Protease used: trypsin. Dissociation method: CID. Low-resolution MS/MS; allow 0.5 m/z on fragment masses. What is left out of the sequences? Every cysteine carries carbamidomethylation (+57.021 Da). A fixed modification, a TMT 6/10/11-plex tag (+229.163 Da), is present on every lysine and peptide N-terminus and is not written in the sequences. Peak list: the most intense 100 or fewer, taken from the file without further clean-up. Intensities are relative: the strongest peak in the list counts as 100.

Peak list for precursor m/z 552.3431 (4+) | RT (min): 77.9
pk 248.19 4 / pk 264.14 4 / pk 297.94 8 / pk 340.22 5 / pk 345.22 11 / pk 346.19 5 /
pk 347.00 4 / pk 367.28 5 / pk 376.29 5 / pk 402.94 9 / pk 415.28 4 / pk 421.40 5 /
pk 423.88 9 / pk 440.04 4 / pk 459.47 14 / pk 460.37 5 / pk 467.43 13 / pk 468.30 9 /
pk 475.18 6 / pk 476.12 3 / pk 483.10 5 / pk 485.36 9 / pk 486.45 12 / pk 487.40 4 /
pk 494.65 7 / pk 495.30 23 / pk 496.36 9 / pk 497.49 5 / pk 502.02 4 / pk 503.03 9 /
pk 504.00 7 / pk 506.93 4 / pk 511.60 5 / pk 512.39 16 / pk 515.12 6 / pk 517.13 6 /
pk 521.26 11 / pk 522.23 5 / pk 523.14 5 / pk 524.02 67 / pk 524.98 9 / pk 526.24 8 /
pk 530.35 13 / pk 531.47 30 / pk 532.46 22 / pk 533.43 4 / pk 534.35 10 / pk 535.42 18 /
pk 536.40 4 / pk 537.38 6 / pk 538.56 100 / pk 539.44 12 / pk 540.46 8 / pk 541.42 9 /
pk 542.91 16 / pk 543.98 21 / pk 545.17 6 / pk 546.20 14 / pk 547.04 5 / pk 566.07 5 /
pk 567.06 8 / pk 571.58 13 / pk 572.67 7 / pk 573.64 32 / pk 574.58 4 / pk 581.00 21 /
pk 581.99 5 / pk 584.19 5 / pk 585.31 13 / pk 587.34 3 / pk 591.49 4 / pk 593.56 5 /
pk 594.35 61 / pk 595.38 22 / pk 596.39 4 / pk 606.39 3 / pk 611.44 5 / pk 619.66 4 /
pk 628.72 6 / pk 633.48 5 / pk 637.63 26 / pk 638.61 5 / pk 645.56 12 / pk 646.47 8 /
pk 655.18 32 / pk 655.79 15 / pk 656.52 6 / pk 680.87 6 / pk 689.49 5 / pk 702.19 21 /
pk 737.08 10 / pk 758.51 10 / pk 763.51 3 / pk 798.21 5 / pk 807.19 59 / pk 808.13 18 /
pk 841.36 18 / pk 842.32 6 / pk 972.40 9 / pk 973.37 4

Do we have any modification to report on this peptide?
Nope.

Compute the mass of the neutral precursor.
Mass (neutral) 2205.343 Da, computed as (m/z − 1.00728) × 4.

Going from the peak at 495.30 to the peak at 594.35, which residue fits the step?
The separation is 99.05, consistent with valine (V) at residue mass 99.07.

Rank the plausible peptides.
QHVPLEQVEALKK [very strong, 99%]

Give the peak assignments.
538.56 → y10^3
524.02 → y5^2
594.35 → b3
807.19 → y10^2
573.64 → y6^2
531.47 → b7^2
637.63 → y7^2
495.30 → b2
595.38 → b3 M+1
702.19 → y8^2
581.00 → b8^2
459.47 → y4^2
467.43 → b6^2 or a2
645.56 → b9^2
758.51 → y9^2
496.36 → b2 M+1
423.88 → y3^2
402.94 → b5^2
376.29 → y1

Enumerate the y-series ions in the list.
y1, y3, y4, y5, y6, y7, y8, y9 and y10.

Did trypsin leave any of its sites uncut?
The missed-cleavage count is 1, with no cut after K12.

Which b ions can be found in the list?
b2, b3, b5, b7, b8 and b9.